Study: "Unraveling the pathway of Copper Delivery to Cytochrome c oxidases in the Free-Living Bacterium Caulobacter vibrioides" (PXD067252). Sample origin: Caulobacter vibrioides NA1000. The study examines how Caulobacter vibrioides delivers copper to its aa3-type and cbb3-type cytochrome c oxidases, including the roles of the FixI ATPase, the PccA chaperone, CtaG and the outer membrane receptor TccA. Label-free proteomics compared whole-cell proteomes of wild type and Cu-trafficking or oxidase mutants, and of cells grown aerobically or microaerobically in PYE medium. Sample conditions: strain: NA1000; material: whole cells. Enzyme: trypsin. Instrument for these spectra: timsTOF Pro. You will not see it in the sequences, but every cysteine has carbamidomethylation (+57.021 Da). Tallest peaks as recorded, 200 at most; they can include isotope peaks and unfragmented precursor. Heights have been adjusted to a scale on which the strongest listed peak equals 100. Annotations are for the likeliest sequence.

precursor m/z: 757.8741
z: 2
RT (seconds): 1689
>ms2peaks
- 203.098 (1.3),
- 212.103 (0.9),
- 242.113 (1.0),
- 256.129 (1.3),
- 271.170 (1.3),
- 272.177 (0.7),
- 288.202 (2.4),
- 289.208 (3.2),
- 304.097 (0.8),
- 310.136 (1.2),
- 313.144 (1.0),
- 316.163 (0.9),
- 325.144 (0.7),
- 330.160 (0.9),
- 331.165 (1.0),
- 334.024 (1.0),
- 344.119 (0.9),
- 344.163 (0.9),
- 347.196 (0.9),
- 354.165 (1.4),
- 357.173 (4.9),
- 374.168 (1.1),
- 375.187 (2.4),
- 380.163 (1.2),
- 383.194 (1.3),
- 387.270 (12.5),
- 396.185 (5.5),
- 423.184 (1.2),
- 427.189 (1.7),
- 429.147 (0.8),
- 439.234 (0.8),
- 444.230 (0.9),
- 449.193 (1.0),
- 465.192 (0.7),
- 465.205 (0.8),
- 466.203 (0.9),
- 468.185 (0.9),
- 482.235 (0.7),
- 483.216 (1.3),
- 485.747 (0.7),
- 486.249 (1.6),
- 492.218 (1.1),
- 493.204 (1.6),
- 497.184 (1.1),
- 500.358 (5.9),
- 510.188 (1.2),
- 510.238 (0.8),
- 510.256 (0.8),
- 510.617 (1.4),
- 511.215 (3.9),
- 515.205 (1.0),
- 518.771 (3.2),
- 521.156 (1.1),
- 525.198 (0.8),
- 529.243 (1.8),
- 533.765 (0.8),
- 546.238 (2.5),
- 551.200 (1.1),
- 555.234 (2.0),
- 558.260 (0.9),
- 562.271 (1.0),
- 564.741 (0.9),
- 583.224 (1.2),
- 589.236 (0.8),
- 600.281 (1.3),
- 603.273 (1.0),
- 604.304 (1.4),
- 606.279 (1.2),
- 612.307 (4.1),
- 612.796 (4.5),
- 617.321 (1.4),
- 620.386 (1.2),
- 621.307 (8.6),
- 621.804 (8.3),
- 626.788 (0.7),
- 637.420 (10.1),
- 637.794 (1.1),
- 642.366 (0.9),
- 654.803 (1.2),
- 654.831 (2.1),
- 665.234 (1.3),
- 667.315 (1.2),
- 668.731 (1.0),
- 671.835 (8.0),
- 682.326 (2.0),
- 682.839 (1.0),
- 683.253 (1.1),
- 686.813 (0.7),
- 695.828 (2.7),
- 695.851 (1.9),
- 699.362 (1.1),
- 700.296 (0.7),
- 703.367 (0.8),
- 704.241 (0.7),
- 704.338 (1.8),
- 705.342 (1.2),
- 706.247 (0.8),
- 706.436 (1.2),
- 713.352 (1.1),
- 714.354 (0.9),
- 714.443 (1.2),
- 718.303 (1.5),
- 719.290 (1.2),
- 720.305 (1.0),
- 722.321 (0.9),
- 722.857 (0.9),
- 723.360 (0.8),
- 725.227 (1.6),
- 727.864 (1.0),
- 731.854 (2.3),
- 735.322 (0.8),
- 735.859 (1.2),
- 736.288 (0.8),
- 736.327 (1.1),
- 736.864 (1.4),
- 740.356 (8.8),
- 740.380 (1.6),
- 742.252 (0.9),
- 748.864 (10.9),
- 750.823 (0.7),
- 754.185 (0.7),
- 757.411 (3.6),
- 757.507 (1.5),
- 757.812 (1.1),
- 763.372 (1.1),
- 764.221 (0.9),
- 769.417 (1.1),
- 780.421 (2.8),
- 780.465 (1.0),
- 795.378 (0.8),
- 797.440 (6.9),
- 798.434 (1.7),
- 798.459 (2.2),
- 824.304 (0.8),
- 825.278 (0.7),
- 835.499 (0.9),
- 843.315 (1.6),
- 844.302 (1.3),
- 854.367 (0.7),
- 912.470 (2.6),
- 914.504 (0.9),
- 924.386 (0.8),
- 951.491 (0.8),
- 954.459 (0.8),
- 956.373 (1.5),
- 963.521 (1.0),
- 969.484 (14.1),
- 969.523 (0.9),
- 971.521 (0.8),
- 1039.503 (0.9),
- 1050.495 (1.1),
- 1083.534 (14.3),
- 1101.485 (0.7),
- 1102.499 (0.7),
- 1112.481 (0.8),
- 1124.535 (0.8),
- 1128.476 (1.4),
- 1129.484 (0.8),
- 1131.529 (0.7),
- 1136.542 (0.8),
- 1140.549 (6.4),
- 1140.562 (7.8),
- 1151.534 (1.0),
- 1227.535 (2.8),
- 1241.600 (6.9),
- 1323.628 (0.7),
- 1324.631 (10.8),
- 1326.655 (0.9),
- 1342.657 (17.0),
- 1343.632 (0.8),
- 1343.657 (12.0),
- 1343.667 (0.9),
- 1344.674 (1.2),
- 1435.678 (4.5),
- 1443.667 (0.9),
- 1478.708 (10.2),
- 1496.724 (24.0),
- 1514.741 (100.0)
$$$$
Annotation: 288.202 y2 +LR, 387.270 y3 +V, 500.358 y4 +L, 637.420 y5 +H, 797.440 y6 +C, 912.470 y7 +D, 969.484 y8 +G, 1083.534 y9 +N, 1140.562 y10 +G, 1241.600 y11 +T, 621.307 y11²⁺, 1342.657 y12 +T, 671.835 y12²⁺, 375.187 b4, 603.273 b7 +GNG, 718.303 b8 +D, 1128.476 b11 +CHL, 564.741 b11²⁺, 1227.535 b12 +V, 620.386 y5-NH3, 780.421 y6-NH3, 951.491 y8-H2O, 533.765 y9-NH3²⁺, 562.271 y10-NH3²⁺, 612.307 y11-H2O²⁺, 612.796 y11-NH3²⁺, 1324.631 y12-H2O, 713.352 y13-H2O²⁺, 256.129 b3-H2O, 357.173 b4-H2O, 700.296 b8-H2O, 748.864 precursor-H2O²⁺, 1514.741 precursor, 344.119 internal GNGD, 374.168 internal TTGN, 621.804 y11²⁺ isotope, 1129.484 b11 isotope, 1343.657 y12 isotope, 1343.667 y12 isotope, 1344.674 y12 2nd isotope
Peptide: ATTTGNGDCHLVLR, probability 99%
Theoretical neutral mass: 1513.7307 Da
Precursor mass error: +1.9 ppm
Share of listed intensity explained: 58%
Species: Caulobacter vibrioides
Neutral mass: 1513.734 Da
Order taken from the database: A1-T2, L13-R14